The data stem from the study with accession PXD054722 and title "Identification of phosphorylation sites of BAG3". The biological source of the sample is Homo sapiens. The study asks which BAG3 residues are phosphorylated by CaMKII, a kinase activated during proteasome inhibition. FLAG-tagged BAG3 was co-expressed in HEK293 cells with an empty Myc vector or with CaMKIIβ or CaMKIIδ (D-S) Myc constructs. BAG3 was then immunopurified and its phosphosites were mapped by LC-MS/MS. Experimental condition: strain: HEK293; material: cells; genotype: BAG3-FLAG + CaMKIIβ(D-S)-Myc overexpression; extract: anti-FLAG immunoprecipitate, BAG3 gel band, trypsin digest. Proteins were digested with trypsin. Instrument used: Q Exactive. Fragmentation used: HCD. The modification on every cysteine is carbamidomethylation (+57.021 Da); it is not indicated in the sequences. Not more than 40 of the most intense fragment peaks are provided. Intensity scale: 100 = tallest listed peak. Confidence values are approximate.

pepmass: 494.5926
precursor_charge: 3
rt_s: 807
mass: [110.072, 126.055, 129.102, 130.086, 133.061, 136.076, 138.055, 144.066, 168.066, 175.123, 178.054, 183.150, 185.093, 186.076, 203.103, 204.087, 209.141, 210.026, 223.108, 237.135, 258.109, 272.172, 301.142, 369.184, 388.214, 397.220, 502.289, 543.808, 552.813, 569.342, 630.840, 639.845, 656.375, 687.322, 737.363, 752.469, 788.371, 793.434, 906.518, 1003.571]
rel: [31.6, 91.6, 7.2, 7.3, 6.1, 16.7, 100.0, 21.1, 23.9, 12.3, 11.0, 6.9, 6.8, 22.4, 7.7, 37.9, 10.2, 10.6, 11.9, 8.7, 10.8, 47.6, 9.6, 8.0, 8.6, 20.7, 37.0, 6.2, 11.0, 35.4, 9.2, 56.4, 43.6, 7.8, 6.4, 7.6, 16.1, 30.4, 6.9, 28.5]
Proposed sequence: SSTPLHSPSPIR plus O-linked sugar of composition HexNAc1 (+203.079 Da), site not determined
Confidence: 90%
Neutral mass: 1480.756 Da
Fragment matches:
ion	m/z
immonium H	110.07
oxonium HexNAc fragment	138.06
oxonium HexNAc fragment	144.07
oxonium HexNAc-2H2O	168.07
int SP	185.09
oxonium HexNAc-H2O	186.08
oxonium HexNAc	204.09
b3-H2O	258.11
y7-H2O++	388.21
y7++	397.22
y9++	502.29
y10-H2O++	543.81
y10++	552.81
y5	569.34
Y0++	639.85
y6	656.38
y7	793.43
y8	906.52
y9	1003.57